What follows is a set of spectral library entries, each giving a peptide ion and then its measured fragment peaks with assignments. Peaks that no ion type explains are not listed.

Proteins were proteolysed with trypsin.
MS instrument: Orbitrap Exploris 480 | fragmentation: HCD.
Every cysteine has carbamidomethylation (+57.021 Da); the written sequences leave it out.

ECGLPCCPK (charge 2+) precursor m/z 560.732
[
	mz = 102.055 | intensity = 18 | annotation = a1
	mz = 129.102 | intensity = 100 | annotation = y1-H2O
	mz = 130.086 | intensity = 48 | annotation = y1-NH3
	mz = 147.112 | intensity = 91 | annotation = y1
	mz = 244.165 | intensity = 4 | annotation = y2
	mz = 272.069 | intensity = 7 | annotation = b2-H2O
	mz = 290.082 | intensity = 4 | annotation = b2
	mz = 329.091 | intensity = 22 | annotation = b3-H2O
	mz = 331.143 | intensity = 12 | annotation = y5 2+
	mz = 347.101 | intensity = 6 | annotation = b3
	mz = 404.199 | intensity = 6 | annotation = y3
	mz = 661.278 | intensity = 67 | annotation = y5
	mz = 831.383 | intensity = 15 | annotation = y7
]
Estimated confidence: high

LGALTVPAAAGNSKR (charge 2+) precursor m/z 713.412
[
	mz = 157.133 | intensity = 9 | annotation = int. AL-CO
	mz = 171.112 | intensity = 2 | annotation = b2
	mz = 175.119 | intensity = 3 | annotation = y1
	mz = 185.128 | intensity = 5 | annotation = int. AL
	mz = 197.128 | intensity = 2 | annotation = int. VP
	mz = 201.123 | intensity = 1 | annotation = int. TV
	mz = 215.139 | intensity = 2 | annotation = int. LT
	mz = 242.149 | intensity = 11 | annotation = b3
	mz = 327.239 | intensity = 4 | annotation = a4
	mz = 343.195 | intensity = 2 | annotation = int. GALT
	mz = 355.234 | intensity = 3 | annotation = b4
	mz = 428.289 | intensity = 1 | annotation = a5
	mz = 436.240 | intensity = 5 | annotation = y9 2+
	mz = 438.270 | intensity = 8 | annotation = b5-H2O
	mz = 456.281 | intensity = 4 | annotation = b5
	mz = 485.774 | intensity = 2 | annotation = y10 2+
	mz = 527.354 | intensity = 2 | annotation = a6
	mz = 536.300 | intensity = 1 | annotation = y11 2+
	mz = 537.338 | intensity = 12 | annotation = b6-H2O
	mz = 555.349 | intensity = 5 | annotation = b6
	mz = 561.311 | intensity = 1 | annotation = y5
	mz = 632.352 | intensity = 2 | annotation = y6
	mz = 703.386 | intensity = 2 | annotation = y7
	mz = 774.418 | intensity = 3 | annotation = y8
	mz = 854.448 | intensity = 2 | annotation = y9-NH3
	mz = 871.472 | intensity = 100 | annotation = y9
	mz = 970.541 | intensity = 11 | annotation = y10
	mz = 1071.588 | intensity = 13 | annotation = y11
]
Estimated confidence: high

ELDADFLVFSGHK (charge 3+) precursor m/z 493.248
[
	mz = 102.055 | intensity = 23 | annotation = a1
	mz = 110.071 | intensity = 19 | annotation = Imm-H
	mz = 120.081 | intensity = 100 | annotation = Imm-F
	mz = 129.102 | intensity = 48 | annotation = y1-H2O
	mz = 130.086 | intensity = 16 | annotation = y1-NH3
	mz = 147.112 | intensity = 25 | annotation = y1
	mz = 215.139 | intensity = 50 | annotation = a2
	mz = 225.123 | intensity = 27 | annotation = b2-H2O
	mz = 284.168 | intensity = 9 | annotation = y2
	mz = 302.098 | intensity = 42 | annotation = int. DAD
	mz = 334.137 | intensity = 11 | annotation = int. ADF
	mz = 340.149 | intensity = 18 | annotation = b3-H2O
	mz = 376.185 | intensity = 9 | annotation = int. DFL
	mz = 411.187 | intensity = 9 | annotation = b4-H2O
	mz = 428.225 | intensity = 29 | annotation = y4
	mz = 429.193 | intensity = 7 | annotation = b4
	mz = 449.162 | intensity = 16 | annotation = int. DADF
	mz = 467.758 | intensity = 10 | annotation = y8 2+
	mz = 525.271 | intensity = 13 | annotation = y9 2+
	mz = 526.208 | intensity = 17 | annotation = b5-H2O
	mz = 544.228 | intensity = 7 | annotation = b5
	mz = 557.280 | intensity = 8 | annotation = y5-H2O
	mz = 560.793 | intensity = 13 | annotation = y10 2+
	mz = 575.293 | intensity = 94 | annotation = y5
	mz = 618.304 | intensity = 17 | annotation = y11 2+
	mz = 656.351 | intensity = 8 | annotation = y6-H2O
	mz = 674.362 | intensity = 98 | annotation = y6
	mz = 787.444 | intensity = 53 | annotation = y7
	mz = 885.446 | intensity = 6 | annotation = b8-H2O
	mz = 934.511 | intensity = 17 | annotation = y8
	mz = 1049.544 | intensity = 15 | annotation = y9
]
Estimated confidence: high

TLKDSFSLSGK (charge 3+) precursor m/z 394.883
[
	mz = 120.081 | intensity = 85 | annotation = Imm-F
	mz = 129.102 | intensity = 77 | annotation = y1-H2O
	mz = 130.086 | intensity = 18 | annotation = y1-NH3
	mz = 147.113 | intensity = 33 | annotation = y1
	mz = 186.124 | intensity = 12 | annotation = y2-H2O
	mz = 187.109 | intensity = 3 | annotation = y2-NH3
	mz = 187.144 | intensity = 65 | annotation = a2
	mz = 197.128 | intensity = 4 | annotation = b2-H2O
	mz = 202.628 | intensity = 4 | annotation = y4 2+
	mz = 204.134 | intensity = 39 | annotation = y2
	mz = 215.138 | intensity = 13 | annotation = b2
	mz = 246.142 | intensity = 4 | annotation = y5 2+
	mz = 273.157 | intensity = 4 | annotation = y3-H2O
	mz = 291.166 | intensity = 100 | annotation = y3
	mz = 331.160 | intensity = 6 | annotation = int. KDS
	mz = 404.250 | intensity = 32 | annotation = y4
	mz = 458.257 | intensity = 5 | annotation = b4
	mz = 473.268 | intensity = 4 | annotation = y5-H2O
	mz = 475.748 | intensity = 8 | annotation = y9-H2O 2+
	mz = 476.244 | intensity = 8 | annotation = y9-NH3 2+
	mz = 478.229 | intensity = 3 | annotation = int. KDSF
	mz = 484.753 | intensity = 16 | annotation = y9 2+
	mz = 491.282 | intensity = 54 | annotation = y5
	mz = 527.283 | intensity = 5 | annotation = b5-H2O
	mz = 532.296 | intensity = 3 | annotation = y10-H2O 2+
	mz = 541.297 | intensity = 3 | annotation = y10 2+
	mz = 545.294 | intensity = 16 | annotation = b5
	mz = 664.368 | intensity = 4 | annotation = a6
	mz = 674.343 | intensity = 3 | annotation = b6-H2O
	mz = 692.356 | intensity = 10 | annotation = b6
	mz = 725.382 | intensity = 6 | annotation = y7
	mz = 761.381 | intensity = 6 | annotation = b7-H2O
	mz = 779.394 | intensity = 5 | annotation = b7
	mz = 822.397 | intensity = 4 | annotation = y8-H2O
	mz = 840.406 | intensity = 14 | annotation = y8
]
Estimated confidence: high